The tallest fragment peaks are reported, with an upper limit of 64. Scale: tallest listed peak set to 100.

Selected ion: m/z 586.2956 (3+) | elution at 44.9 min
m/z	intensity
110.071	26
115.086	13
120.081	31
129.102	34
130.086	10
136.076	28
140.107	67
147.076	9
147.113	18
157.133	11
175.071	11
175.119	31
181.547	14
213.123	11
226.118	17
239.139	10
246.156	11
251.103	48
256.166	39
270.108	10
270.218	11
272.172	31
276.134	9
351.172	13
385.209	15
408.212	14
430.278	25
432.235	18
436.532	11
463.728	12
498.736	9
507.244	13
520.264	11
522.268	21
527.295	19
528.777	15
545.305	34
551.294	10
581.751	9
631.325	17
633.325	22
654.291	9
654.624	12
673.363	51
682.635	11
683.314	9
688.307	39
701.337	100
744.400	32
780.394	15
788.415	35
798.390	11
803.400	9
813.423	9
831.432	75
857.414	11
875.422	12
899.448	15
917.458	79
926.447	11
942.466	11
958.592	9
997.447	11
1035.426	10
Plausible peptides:
  FQRPGDPQSAQDK(prop)AR - strong, 90%
Monoisotopic mass: 1755.8652 Da; Bond coverage: 11 of 14; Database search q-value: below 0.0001; Taxon: Homo sapiens; Order not shown by the fragments: F1-Q2, P4-D6
Peak identities: 120.081: F immonium, 175.119: y_1, 226.118: int PQ, 246.156: y_2, 256.166: int K(prop)A, 270.108: int PGD, 276.134: b_2, 351.172: b_6++, 430.278: y_3, 432.235: b_3, 463.728: b_8++, 498.736: b_9-NH3++, 507.244: b_9++, 520.264: y_9-NH3++, 527.295: y_4-H2O, 528.777: y_9++, 545.305: y_4, 673.363: y_5, 701.337: b_6, 744.400: y_6, 798.390: b_7, 813.423: y_7-H2O, 831.432: y_7, 926.447: b_8, 942.466: y_8-NH3

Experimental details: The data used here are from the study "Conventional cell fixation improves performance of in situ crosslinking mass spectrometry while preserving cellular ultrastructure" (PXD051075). Organisms in this study: Escherichia coli and Homo sapiens. Sample details: strain: A549; material: cells; treatment: 4% formaldehyde fixation; dose: 1 mM labeling reagent; time: 30 min labeling; medium: Ham's F-12K with 10% FBS. Cleavage enzyme: trypsin. Tandem mass spectra were obtained on Orbitrap Eclipse by means of HCD fragmentation.